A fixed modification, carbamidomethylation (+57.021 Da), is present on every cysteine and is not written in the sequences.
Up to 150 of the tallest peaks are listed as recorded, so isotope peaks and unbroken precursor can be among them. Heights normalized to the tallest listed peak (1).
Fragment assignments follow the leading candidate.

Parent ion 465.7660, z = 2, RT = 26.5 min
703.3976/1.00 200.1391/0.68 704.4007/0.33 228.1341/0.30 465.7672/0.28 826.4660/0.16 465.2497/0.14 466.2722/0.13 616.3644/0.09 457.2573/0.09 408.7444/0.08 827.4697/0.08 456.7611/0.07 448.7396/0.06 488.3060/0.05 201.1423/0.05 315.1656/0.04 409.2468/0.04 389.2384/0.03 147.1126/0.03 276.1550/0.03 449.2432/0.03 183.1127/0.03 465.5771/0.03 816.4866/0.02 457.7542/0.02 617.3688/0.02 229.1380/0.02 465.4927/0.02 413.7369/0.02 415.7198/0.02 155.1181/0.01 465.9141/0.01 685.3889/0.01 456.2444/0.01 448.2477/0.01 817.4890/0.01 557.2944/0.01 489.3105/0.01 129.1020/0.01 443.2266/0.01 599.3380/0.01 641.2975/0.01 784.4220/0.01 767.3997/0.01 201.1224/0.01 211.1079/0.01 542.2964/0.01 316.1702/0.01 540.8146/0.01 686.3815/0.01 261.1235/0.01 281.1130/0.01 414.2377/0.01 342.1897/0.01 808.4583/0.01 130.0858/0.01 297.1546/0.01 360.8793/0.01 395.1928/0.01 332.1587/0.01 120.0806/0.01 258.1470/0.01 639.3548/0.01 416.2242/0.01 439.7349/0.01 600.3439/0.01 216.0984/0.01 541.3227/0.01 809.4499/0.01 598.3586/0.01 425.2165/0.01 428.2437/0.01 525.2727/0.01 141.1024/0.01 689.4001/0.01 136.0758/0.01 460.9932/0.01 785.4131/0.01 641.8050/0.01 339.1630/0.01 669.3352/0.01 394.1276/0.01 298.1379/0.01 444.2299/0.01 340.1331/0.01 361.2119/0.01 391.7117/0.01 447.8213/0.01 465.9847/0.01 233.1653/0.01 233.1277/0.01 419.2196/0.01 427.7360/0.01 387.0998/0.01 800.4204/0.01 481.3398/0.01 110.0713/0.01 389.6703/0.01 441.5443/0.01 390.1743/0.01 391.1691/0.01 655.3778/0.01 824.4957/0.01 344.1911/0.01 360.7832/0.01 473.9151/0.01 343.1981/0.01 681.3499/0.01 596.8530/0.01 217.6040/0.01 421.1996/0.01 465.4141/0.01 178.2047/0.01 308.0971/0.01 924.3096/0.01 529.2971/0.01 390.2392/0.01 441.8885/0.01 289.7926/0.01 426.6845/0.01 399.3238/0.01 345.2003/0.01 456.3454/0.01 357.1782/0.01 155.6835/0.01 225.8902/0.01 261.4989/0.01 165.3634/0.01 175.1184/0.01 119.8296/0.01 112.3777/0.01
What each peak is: y1 (147.11) | y2 (276.16) | y3 (389.24) | y4 (488.31) | y5 (616.36) | y6 (703.40) | y7 (816.49) | y7^2 (408.74) | b2 (228.13) | b3 (315.17) | b4 (443.23) | b5 (542.30) | b6 (655.38) | b7 (784.42) | y1-18 (129.10) | y1-17 (130.09) | y2-18 (258.15) | y5-18 (598.36) | y5-17 (599.34) | y6-18 (685.39) | y6-18^2 (343.20) | b2-17 (211.11) | b3-18 (297.15) | b3-17 (298.14) | b4-18 (425.22) | b7-17 (767.40) | a2 (200.14) | precursor-18^2 (456.76) | precursor-17^2 (457.26) | precursor^2 (465.77) | int. IS-18 (183.11) | int. IS (201.12) | int. SQ (216.10) | a2+i (201.14) | b2+i (229.14) | b3+i (316.17) | y3+i (390.24) | y7^2+i (409.25) | b4+i (444.23) | precursor^2+i (466.27) | y4+i (489.31) | y5-17+i (600.34) | y5+i (617.37) | y6+i (704.40) | y7+i (817.49)
Call: NISQVLEK - very high, 99%
Intensity explained: 79%
Bonds covered: 7 of 7
Precursor neutral mass: 929.517 Da
Order taken from the database: none

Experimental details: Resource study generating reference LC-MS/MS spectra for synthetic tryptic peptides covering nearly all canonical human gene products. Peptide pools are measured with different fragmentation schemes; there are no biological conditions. Sample details: run type: standard. The experiment used HCD for fragmentation. Material: synthetic peptides.